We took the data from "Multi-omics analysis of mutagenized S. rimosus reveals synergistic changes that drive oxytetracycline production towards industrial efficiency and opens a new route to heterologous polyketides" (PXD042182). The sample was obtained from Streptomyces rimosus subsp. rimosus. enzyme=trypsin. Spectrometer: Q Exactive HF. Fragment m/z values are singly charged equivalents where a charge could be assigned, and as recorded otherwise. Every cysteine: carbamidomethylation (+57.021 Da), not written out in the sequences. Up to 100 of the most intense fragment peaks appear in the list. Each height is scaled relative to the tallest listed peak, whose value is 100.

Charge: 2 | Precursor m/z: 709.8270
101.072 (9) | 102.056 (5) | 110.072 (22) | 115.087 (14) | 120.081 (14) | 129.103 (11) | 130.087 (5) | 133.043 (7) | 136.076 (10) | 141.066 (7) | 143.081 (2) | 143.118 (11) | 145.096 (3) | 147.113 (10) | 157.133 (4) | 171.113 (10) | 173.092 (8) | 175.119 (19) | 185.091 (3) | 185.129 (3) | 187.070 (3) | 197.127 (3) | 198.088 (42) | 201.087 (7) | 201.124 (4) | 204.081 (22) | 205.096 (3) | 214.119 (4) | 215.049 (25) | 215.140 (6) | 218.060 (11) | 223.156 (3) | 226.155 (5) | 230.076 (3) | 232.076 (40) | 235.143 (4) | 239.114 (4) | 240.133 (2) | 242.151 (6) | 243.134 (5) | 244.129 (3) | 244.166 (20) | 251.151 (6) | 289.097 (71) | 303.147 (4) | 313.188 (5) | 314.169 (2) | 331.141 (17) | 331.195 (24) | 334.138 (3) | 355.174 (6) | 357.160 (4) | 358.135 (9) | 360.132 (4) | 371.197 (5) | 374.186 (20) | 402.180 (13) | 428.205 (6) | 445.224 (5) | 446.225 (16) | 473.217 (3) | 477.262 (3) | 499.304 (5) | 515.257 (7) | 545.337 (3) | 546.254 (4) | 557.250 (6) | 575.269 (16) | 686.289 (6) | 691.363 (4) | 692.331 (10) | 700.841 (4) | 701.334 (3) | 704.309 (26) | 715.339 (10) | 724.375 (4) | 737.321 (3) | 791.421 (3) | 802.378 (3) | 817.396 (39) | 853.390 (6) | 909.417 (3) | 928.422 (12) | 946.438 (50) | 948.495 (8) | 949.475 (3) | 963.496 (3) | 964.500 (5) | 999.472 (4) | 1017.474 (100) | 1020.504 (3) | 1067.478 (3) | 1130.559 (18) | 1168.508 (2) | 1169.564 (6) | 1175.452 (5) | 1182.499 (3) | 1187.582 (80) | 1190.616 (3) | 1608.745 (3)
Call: ACGLAELEEDSPK
Reliability: 99%
Other contenders: none found
Modified residues: only the fixed ones
Calculated monoisotopic mass: 1417.6395 Da
Cleavages seen: 11 of 12
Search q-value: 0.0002
Protein's organism: Streptomyces rimosus
What each peak is: [(102.056, "imm E"), (129.103, "y1-H2O+"), (130.087, "y1-NH3+"), (133.043, "imm C(cam)"), (143.118, "internal-GL-CO"), (147.113, "y1+"), (157.133, "internal-LA-CO"), (171.113, "internal-GL"), (173.092, "internal-AE-CO"), (185.091, "internal-SP"), (185.129, "internal-LA"), (201.087, "internal-AE"), (204.081, "a2+"), (215.140, "internal-EL-CO"), (218.060, "internal-CG"), (226.155, "y2-H2O+"), (232.076, "b2+"), (242.151, "internal-GLA"), (243.134, "internal-EL"), (244.166, "y2+"), (289.097, "b3+"), (313.188, "y3-H2O+"), (314.169, "y3-NH3+"), (331.141, "internal-CGL"), (331.195, "y3+"), (374.186, "a4+"), (402.180, "b4+"), (445.224, "a5+"), (446.225, "y4+"), (473.217, "b5+"), (575.269, "y5+"), (704.309, "y6+"), (715.339, "b7+"), (817.396, "y7+"), (928.422, "y8-H2O+"), (946.438, "y8+"), (999.472, "y9-H2O+"), (1017.474, "y9+"), (1130.559, "y10+"), (1169.564, "y11-H2O+"), (1187.582, "y11+")]